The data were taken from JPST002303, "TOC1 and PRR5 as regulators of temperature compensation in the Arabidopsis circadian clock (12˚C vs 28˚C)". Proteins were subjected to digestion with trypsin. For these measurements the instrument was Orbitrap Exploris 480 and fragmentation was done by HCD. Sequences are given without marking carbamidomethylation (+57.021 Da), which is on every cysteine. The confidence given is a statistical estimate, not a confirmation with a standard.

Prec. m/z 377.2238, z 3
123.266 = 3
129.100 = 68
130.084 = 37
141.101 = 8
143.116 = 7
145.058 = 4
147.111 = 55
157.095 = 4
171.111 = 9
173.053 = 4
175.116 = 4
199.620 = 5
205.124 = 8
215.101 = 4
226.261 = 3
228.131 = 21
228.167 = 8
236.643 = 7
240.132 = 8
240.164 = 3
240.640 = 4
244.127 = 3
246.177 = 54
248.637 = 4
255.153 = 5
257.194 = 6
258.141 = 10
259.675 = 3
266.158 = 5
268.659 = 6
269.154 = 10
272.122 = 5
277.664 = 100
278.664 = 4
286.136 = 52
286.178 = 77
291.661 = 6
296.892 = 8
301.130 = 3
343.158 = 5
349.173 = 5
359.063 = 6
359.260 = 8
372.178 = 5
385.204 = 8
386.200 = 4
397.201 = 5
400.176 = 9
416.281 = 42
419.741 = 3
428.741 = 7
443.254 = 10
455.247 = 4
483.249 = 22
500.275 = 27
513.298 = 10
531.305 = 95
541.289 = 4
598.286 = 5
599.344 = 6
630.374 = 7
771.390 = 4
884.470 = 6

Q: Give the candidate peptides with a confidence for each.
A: KKDAGVDGLVK
Est. probability: 0.99

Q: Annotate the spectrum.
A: y1 (147.111), y2 (246.177), y3 (359.260), y4 (416.281), y5 (531.305), y5++ (266.158), y6 (630.374), b2 (257.194), b2++ (129.100), b4 (443.254), b5 (500.275), b6 (599.344), b8 (771.390), b8++ (386.200), b9 (884.470), y1-NH3 (130.084), y2-H2O (228.167), y5-H2O (513.298), b2-NH3 (240.164), b5-NH3 (483.249), b6-NH3++ (291.661), b7-NH3++ (349.173), internal GL-CO (143.116), internal DG-CO (145.058), internal GV (157.095), internal GL (171.111), internal DG (173.053), internal VD (215.101), internal AGV (228.131), internal KD (244.127), internal GVD (272.122), internal DGL (286.136), internal DAGV (343.158), internal VDGL (385.204)

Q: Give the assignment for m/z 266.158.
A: m/z 266.158: y5++, the last 5 residues (DGLVK), charge 2+.

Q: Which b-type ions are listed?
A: b2, b4, b5, b6, b8 and b9.